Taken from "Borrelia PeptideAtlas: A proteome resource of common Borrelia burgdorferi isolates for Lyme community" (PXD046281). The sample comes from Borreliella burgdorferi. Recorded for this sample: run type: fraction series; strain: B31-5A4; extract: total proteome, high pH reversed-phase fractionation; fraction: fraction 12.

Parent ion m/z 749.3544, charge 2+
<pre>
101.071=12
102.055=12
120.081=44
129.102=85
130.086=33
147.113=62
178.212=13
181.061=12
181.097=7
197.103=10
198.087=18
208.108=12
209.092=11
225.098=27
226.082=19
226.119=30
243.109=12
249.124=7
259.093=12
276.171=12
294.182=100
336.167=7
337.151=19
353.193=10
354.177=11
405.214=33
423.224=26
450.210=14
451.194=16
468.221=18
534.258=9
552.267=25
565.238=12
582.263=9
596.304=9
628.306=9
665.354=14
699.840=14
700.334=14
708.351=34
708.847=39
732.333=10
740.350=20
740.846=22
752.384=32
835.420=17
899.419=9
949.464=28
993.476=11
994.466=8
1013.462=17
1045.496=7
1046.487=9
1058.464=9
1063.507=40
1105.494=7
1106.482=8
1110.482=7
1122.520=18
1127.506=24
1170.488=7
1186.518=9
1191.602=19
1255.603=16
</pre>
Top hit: QNKNNM[+15.9949]SLEEFK
Posterior probability: 99%
Modifications: oxidation on M6 | Theoretical neutral mass: 1496.6929 Da | Error: +0.9 ppm | Share of listed intensity explained: 71% | Backbone bonds with an ion: 10 of 11 | Residues whose order the peaks leave open: Q1-N2
Explained peaks:
y1: 147.113
y2: 294.182
y3: 423.224
y4: 552.267
y5: 665.354
y6: 752.384
y7: 899.419
y7^2: 450.210
y8: 1013.462
y9: 1127.506
y10: 1255.603
y10^2: 628.306
b2: 243.109
y1-H2O: 129.102
y1-NH3: 130.086
y2-H2O: 276.171
y3-H2O: 405.214
y4-H2O: 534.258
y7-CH4SO: 835.420
y8-CH4SO: 949.464
y9-CH4SO: 1063.507
y9-NH3: 1110.482
y10-CH4SO: 1191.602
y10-CH4SO^2: 596.304
b2-H2O: 225.098
b2-NH3: 226.082
b3-H2O: 353.193
b3-NH3: 354.177
b4-NH3: 468.221
b5-NH3: 582.263
b9-NH3: 1058.464
b10-H2O: 1186.518
a1: 101.071
p-H2O^2: 740.350
p-NH3^2: 740.846
EE internal: 259.093
Imm-E: 102.055
Imm-F: 120.081